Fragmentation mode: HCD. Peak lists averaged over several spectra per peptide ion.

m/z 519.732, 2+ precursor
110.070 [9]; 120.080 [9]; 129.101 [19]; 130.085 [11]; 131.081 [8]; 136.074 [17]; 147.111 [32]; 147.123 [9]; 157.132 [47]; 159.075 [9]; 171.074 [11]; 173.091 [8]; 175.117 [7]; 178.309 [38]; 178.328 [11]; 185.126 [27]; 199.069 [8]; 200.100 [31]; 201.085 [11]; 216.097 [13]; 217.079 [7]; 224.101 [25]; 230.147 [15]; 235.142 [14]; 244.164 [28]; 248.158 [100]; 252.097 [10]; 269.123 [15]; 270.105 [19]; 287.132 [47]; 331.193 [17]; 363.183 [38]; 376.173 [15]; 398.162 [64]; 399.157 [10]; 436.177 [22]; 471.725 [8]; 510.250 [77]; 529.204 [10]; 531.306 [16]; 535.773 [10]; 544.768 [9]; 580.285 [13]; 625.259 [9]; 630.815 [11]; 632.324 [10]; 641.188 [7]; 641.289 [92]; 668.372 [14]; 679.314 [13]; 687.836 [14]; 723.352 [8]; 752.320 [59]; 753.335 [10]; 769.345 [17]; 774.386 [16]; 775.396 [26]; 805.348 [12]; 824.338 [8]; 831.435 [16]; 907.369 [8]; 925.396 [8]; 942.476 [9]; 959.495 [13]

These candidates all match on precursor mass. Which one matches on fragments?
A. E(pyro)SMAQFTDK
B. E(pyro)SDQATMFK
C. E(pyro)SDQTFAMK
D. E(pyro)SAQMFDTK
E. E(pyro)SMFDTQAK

(D)
Matched b and y ion counts: 5 for A, 3 for B, 3 for C, 10 for D and 2 for E.

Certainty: almost certain, 99%
Peak annotations: 147.111 = y1; 248.158 = y2; 363.183 = y3; 510.250 = y4; 641.289 = y5; 769.345 = y6; 199.069 = b2; 270.105 = b3; 398.162 = b4; 529.204 = b5; 129.101 = y1-H2O; 130.085 = y1-NH3; 230.147 = y2-H2O; 752.320 = y6-NH3; 376.173 = y6-H2O++; 252.097 = b3-H2O; 171.074 = a2; 131.081 = SA-CO internal; 159.075 = SA internal; 200.100 = AQ internal; 217.079 = DT internal; 269.123 = SAQ-H2O internal; 287.132 = SAQ internal; 120.080 = Imm-F; 753.335 = y6-NH3 13C